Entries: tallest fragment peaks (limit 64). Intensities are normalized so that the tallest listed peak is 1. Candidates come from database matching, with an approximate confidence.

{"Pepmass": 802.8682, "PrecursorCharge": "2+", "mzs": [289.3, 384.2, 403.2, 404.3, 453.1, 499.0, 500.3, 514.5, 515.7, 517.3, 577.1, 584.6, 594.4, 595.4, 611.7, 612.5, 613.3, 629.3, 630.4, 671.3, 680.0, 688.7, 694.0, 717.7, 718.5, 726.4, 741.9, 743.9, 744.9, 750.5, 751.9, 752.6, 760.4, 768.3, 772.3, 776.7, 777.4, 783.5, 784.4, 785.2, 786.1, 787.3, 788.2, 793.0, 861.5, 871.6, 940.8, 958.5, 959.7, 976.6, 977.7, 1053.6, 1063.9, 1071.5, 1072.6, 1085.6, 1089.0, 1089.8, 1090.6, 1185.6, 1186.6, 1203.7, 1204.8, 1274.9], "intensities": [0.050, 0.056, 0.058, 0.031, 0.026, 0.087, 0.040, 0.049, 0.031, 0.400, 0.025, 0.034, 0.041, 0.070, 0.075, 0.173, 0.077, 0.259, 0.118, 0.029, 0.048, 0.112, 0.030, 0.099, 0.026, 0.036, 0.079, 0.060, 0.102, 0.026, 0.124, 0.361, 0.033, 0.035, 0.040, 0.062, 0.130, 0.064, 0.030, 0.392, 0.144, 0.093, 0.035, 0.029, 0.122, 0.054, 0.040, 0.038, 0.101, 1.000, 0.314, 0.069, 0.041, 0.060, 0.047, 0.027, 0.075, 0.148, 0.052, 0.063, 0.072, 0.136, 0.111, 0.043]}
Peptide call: DNTANIN[Deamidated]GSSINNNR
Conf.: 0.99
Other possibilities: none found
Theoretical neutral mass: 1603.7186 Da; Intensity explained: 51%; Source protein: Probable WRKY transcription factor 4 (WRKY4, Q9XI90); Protein's organism: Arabidopsis thaliana; Order not fixed by the main ion series: D1-N2, T3-A4, G8-S9, S10-I11, N14-R15
Fragment matches: 289.3: y2, 384.2: b4-H2O, 403.2: y3, 500.3: y4-NH3, 517.3: y4, 612.5: y5-H2O or b6-NH3, 629.3: b6, 688.7: y13^2, 717.7: y6, 726.4: b7-H2O, 783.5: b8-H2O, 861.5: y8, 976.6: y9, 977.7: y9 iso1, 1089.8: y10, 1090.6: y10 iso1, 1186.6: y11-NH3, 1203.7: y11, 1204.8: y11 iso1

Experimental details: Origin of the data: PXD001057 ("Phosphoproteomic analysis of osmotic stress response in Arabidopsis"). The sample was taken from Arabidopsis thaliana. The sample: strain: Columbia-0; genotype: wild type; time: 10 d growth, 5 min treatment; medium: modified Murashige and Skoog liquid medium with 1% sucrose; extract: soluble fraction, phosphopeptides enriched by TiO2; fraction: SCX fraction 8. Run on LTQ Orbitrap. Fragment m/z values are accurate only to about 0.5.